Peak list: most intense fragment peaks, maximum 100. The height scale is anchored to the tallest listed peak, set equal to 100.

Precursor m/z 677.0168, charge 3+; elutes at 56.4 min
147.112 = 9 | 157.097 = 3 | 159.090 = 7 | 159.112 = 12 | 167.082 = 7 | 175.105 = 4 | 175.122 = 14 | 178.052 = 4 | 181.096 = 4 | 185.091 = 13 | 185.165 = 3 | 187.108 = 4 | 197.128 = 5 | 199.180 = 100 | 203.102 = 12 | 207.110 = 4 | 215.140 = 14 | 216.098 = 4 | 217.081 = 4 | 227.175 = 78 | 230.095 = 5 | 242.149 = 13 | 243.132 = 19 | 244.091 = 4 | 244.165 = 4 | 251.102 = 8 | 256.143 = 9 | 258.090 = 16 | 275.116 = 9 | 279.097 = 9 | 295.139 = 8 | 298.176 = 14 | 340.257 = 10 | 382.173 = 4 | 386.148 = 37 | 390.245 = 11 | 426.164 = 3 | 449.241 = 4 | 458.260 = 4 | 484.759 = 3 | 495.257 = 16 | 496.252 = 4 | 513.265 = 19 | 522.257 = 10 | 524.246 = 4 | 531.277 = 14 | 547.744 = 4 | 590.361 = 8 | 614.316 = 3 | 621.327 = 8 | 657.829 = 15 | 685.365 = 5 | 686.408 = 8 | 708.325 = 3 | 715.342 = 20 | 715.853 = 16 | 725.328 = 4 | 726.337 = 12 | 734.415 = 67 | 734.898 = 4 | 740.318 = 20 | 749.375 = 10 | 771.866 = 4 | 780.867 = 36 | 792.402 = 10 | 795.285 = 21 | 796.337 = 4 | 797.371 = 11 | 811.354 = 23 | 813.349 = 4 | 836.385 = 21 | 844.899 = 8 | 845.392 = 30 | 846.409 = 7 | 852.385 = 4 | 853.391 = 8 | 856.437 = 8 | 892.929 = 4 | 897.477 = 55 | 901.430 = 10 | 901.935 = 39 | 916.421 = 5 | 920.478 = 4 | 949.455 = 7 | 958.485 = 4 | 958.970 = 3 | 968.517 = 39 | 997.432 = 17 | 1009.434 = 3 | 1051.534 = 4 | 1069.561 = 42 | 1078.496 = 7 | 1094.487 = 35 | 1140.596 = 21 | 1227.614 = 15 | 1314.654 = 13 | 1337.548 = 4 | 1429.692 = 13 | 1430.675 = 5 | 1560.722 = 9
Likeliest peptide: LLLQ(+0.98)MDSSATAYGSTVSKR
Assignment confidence: fair, 70%
Alternatives: LLLQMDSSATAYGSTVSKR picked at isotope +1 (speculative, 25%)
Either deamidation, or the instrument picked a heavier isotope.
Organism: Homo sapiens
Measured neutral mass: 2028.029 Da
Assigned peaks for the leading candidate:
159.112 int VS-CO
175.122 y1
187.108 int VS
199.180 a2
215.140 int LQ(+0.98)-CO
227.175 b2
243.132 int LQ(+0.98)
340.257 b3
390.245 y3
449.241 y8++
484.759 y9++
590.361 y5
614.316 y12++
657.829 y13++
715.342 y14++
734.415 y7
771.866 y15-H2O++
780.867 y15++
836.385 y16-H2O++
845.392 y16++
892.929 y17-H2O++
897.477 y8
901.935 y17++
949.455 y18-H2O++
958.485 y18++
968.517 y9
1051.534 y10-H2O
1069.561 y10
1140.596 y11
1227.614 y12
1314.654 y13
1429.692 y14
1560.722 y15

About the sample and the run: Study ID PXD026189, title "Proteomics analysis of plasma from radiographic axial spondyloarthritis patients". Source species: Homo sapiens. The peptides come from proteins digested with trypsin. These spectra were measured on Q Exactive HF.